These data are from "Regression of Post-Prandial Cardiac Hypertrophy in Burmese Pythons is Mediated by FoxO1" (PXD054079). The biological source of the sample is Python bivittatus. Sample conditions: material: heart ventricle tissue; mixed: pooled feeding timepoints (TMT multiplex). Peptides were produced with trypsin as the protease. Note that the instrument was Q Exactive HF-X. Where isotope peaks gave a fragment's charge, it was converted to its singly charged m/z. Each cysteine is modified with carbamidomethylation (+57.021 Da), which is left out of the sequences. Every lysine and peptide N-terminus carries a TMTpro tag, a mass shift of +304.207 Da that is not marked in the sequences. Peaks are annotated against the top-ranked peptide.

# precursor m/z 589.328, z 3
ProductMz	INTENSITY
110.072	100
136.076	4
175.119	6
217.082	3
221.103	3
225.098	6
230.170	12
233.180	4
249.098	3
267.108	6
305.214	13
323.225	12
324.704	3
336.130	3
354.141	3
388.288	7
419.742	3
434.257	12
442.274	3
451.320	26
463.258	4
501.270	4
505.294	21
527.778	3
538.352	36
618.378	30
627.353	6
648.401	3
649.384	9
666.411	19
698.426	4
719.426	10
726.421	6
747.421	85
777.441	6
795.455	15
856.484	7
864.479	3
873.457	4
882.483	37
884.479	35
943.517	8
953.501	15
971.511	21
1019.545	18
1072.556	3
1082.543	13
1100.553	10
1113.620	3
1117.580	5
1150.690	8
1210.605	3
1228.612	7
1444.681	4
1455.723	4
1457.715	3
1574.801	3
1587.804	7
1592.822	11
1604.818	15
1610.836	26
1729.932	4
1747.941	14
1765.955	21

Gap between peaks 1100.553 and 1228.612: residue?
gap=128.059; residue=glutamine (Q); residue mass=128.059

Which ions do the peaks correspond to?
451.320: y1
538.352: y2
666.411: y3
795.455: y4
882.483: y5
1019.545: y6
434.257: b1
505.294: b2
618.378: b3
747.421: b4
884.479: b5
971.511: b6
1100.553: b7
1228.612: b8
648.401: y3-H2O
649.384: y3-NH3
324.704: y3-H2O++
777.441: y4-H2O
864.479: y5-H2O
501.270: y6-H2O++
953.501: b6-H2O
1082.543: b7-H2O
1210.605: b8-H2O
719.426: a4
856.484: a5
943.517: a6
1072.556: a7
1765.955: prec
217.082: int SE
225.098: int HS
249.098: int EH-H2O
267.108: int EH
336.130: int EHS-H2O
354.141: int EHS
110.072: immonium H
305.214: whole tag

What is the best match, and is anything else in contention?
EALEHSEQSK
Confidence: 90%